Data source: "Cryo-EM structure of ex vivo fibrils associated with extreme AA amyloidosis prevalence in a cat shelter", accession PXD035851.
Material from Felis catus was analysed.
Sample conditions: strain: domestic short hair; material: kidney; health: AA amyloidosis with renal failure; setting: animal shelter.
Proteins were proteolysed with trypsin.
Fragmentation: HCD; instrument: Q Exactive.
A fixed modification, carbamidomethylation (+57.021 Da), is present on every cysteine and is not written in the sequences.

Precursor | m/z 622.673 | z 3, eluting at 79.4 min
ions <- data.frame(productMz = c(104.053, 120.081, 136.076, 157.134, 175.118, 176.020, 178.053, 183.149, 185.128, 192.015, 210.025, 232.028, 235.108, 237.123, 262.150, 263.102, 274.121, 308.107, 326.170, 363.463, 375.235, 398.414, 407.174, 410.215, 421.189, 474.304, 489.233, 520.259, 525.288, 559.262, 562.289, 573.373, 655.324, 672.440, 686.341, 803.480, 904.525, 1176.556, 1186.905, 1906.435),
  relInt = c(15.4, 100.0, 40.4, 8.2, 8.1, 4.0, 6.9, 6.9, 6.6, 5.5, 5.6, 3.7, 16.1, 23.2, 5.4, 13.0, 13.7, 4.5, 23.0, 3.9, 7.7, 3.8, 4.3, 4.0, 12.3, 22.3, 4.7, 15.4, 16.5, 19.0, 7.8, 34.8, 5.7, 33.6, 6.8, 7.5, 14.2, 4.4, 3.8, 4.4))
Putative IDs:
#1 LADSAIDLYTMVVVLSR - 0.99
Modifications: none
Calculated mass: 1864.9968 Da
Share of listed intensity explained: 42%
Fragment ions: M immonium at 104.053, Y immonium at 136.076, a2 at 157.134, y1 at 175.118, b2 at 185.128, y2 at 262.150, y3 at 375.235, y4 at 474.304, y9-H2O²⁺ at 525.288, y5 at 573.373, y6 at 672.440, b7 at 686.341, y7 at 803.480, y8 at 904.525, b11-H2O at 1176.556